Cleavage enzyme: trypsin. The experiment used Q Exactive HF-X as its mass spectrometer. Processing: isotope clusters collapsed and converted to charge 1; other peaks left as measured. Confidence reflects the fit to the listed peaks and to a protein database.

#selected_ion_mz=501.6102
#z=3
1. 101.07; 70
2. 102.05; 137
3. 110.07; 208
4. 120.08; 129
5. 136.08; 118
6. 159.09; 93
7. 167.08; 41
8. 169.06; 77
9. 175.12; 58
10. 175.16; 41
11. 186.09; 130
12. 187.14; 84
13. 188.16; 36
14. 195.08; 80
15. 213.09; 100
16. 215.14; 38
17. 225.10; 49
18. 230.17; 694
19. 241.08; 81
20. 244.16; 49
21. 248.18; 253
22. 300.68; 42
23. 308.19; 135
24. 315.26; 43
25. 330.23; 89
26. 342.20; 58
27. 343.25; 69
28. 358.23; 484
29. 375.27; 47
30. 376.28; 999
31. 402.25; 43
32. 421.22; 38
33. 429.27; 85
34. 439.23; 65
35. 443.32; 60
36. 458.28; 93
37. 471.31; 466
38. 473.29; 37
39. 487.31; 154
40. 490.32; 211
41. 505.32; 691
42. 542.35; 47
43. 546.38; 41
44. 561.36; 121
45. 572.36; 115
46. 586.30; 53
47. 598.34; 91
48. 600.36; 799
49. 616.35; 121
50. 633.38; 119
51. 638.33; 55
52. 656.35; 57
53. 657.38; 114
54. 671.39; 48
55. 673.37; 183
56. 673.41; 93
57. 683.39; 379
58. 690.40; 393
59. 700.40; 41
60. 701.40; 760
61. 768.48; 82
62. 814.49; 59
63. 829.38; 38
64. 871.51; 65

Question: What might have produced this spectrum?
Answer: HSTIFENLANK(tmt) (prob. 0.99)

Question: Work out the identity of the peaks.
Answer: 102.05: Imm-E, 110.07: Imm-H, 120.08: Imm-F, 225.10: b(2), 230.17: intact tag, 376.28: y(1), 421.22: b(4)-18, 439.23: b(4), 473.29: y(2)-17, 490.32: y(2), 561.36: y(3), 586.30: b(5), 829.38: b(7)

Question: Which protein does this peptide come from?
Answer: Serotransferrin (TF, P02787), residues 226 to 236.

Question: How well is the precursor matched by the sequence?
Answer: The error is -0.3 ppm relative to the theoretical m/z of 501.6103.